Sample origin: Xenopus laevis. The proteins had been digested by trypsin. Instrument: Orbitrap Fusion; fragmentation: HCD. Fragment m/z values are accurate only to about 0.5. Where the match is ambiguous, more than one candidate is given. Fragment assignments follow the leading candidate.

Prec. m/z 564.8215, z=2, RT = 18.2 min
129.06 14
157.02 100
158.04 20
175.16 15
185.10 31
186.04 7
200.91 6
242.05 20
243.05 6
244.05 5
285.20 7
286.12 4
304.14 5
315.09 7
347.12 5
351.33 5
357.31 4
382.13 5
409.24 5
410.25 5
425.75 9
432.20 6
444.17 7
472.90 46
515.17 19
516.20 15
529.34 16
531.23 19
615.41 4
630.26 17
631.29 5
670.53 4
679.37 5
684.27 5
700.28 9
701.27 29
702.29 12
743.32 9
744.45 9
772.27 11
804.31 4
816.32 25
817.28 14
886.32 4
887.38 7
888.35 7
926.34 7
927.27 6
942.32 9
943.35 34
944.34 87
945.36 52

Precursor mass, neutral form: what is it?
Using (m/z − 1.00728) × 2, the mass is 1127.628 Da.

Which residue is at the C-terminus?
R (arginine).

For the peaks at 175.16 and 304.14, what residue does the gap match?
The residue mass of glutamate (E) is 129.04, which matches the gap of 128.98.

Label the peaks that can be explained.
- 175.16: y1 +R
- 304.14: y2 +E
- 432.20: y3 +K
- 531.23: y4 +V
- 630.26: y5 +V
- 701.27: y6 +A
- 351.33: y6++
- 816.32: y7 +D
- 887.38: y8 +A
- 444.17: y8++
- 944.34: y9 +G
- 472.90: y9++
- 529.34: y10++ +I
- 185.10: b2 +AI
- 242.05: b3 +G
- 684.27: y6-NH3
- 679.37: b8-H2O
- 285.20: a4
- 157.02: a2 or y1-H2O
- 631.29: y5 13C
- 702.29: y6 13C
- 817.28: y7 13C
- 945.36: y9 13C

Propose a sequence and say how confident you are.
AIGADAVVKER, probability 0.99

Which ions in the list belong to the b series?
b2 and b3.